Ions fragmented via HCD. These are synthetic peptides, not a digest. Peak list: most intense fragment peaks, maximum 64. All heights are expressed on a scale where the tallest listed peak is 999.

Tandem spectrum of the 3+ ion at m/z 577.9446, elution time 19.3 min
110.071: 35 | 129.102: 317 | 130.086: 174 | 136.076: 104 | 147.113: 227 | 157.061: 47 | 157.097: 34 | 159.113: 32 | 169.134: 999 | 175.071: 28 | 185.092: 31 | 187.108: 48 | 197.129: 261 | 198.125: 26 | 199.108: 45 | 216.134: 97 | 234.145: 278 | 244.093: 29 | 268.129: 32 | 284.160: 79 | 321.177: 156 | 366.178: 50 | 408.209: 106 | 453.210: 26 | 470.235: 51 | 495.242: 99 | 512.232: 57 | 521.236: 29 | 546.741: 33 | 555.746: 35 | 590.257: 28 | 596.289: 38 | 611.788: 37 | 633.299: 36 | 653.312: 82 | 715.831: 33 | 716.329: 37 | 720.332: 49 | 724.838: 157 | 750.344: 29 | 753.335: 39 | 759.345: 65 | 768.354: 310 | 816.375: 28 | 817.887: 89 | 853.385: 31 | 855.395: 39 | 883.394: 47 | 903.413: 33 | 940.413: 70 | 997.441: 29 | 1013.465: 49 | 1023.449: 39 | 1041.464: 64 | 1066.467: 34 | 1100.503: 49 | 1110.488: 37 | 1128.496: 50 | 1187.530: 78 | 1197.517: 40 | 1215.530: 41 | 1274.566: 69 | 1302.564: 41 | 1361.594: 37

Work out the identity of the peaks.
| m/z | ion |
|---|---|
| 129.102 | y1-H2O |
| 130.086 | y1-NH3 |
| 136.076 | Imm-Y |
| 147.113 | y1 |
| 157.061 | internal SS-H2O |
| 157.097 | internal SP-CO |
| 159.113 | internal VS-CO |
| 169.134 | a2 |
| 175.071 | internal SS |
| 185.092 | internal SP |
| 187.108 | internal VS |
| 197.129 | b2 |
| 216.134 | y2-H2O |
| 234.145 | y2 |
| 284.160 | b3 |
| 321.177 | y3 |
| 408.209 | y4 |
| 470.235 | internal SPER |
| 495.242 | y5 |
| 596.289 | y6 |
| 611.788 | y11++ |
| 633.299 | internal PERYS |
| 653.312 | y7 |
| 715.831 | y13-H2O++ |
| 716.329 | y13-NH3++ |
| 724.838 | y13++ |
| 759.345 | y14-H2O++ |
| 768.354 | y14++ |
| 816.375 | y8 |
| 817.887 | y15++ |
| 903.413 | y9 |
| 1066.467 | y10 |

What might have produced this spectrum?
PVSPERYSYGTSSSSK (almost certain)

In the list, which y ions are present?
y1, y2, y3, y4, y5, y6, y7, y8, y9, y10, y11, y13, y14 and y15.

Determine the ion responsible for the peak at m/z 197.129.
That peak, m/z 197.129, is b2: the first 2 residues (PV), charge 1+.

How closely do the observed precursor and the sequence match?
The calculated m/z is 577.9443, so the error is +0.5 ppm.

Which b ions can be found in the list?
b2 and b3.